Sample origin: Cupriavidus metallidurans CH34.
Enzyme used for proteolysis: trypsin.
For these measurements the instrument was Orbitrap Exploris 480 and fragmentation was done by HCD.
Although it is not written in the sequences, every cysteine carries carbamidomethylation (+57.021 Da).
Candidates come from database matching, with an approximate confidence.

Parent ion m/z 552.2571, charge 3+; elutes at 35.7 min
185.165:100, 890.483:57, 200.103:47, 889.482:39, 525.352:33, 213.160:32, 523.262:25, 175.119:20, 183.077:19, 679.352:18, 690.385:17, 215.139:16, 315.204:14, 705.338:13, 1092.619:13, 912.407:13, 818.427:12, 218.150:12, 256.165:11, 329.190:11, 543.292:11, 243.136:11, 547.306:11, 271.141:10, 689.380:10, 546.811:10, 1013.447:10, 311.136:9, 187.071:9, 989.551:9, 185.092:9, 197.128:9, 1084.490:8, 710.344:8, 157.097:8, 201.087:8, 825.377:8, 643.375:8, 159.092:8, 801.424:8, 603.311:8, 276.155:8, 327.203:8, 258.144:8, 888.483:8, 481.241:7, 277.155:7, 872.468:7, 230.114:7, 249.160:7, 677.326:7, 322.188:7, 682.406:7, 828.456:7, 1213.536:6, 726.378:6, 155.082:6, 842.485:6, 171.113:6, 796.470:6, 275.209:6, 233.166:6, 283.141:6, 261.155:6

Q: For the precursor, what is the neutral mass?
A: (m/z − 1.00728) × 3 = 1653.749 Da.

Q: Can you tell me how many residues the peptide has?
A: Its length is 14 residues.

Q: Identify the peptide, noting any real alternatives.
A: AQIEEATSDYDREK (near certain)

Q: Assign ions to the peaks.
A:
- 183.08: b2-17
- 200.10: b2
- 258.14: y2-18
- 276.16: y2
- 710.34: y5
- 825.38: y6
- 912.41: y7
- 1013.45: y8
- 1084.49: y9
- 1213.54: y10

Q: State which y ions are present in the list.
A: y2, y5, y6, y7, y8, y9 and y10.